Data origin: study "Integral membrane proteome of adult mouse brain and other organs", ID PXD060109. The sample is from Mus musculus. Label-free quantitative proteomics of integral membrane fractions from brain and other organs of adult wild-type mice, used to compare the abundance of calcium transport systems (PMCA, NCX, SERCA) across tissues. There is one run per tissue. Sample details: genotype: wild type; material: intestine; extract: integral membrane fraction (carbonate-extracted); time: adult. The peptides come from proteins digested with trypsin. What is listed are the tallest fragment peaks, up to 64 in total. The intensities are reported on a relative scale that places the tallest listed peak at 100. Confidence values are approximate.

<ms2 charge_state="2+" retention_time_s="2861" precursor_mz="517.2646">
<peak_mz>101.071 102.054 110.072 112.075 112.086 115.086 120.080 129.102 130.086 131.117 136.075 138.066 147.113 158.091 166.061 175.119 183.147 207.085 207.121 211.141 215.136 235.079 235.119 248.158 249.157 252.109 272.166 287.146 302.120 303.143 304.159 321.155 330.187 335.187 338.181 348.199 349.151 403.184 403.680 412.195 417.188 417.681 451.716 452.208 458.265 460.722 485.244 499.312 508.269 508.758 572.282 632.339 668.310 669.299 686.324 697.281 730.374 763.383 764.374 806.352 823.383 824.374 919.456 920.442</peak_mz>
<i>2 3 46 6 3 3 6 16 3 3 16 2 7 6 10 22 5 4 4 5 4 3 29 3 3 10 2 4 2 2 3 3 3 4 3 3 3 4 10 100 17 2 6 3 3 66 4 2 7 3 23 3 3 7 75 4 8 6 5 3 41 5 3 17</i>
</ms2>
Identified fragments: y1 +R (175.119) | y2 +Y (338.181) | y3 +F (485.244) | y4 +S (572.282) | y5 +N (686.324) | y6 +H (823.383) | y6++ (412.195) | y7 +P (920.442) | y7++ (460.722) | b2 +IP (211.141) | b3 +H (348.199) | y1-NH3 (158.091) | y2-NH3 (321.155) | y5-H2O (668.310) | y5-NH3 (669.299) | y6-NH3 (806.352) | y6-H2O++ (403.184) | y6-NH3++ (403.680) | y7-H2O++ (451.716) | y7-NH3++ (452.208) | b3-H2O (330.187) | a2 (183.147) | precursor-NH3++ (508.758) | int PH (235.119) | int HN (252.109) | int NSF (349.151) | imm. H (110.072) | imm. R-NH3 (112.086) | imm. F (120.080) | imm. Y (136.075)
Peptide matches:
1) IPHNSFYR (99%)
Mods: none
Precursor mass error: +0.5 ppm
Matched intensity: 77%
Bond coverage: 7 of 7
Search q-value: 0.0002
From protein: Monoacylglycerol lipase ABHD6 (Abhd6, Q8R2Y0)
Location: 237-244
Observed mass: 1032.515 Da
Residues the ladder does not order: none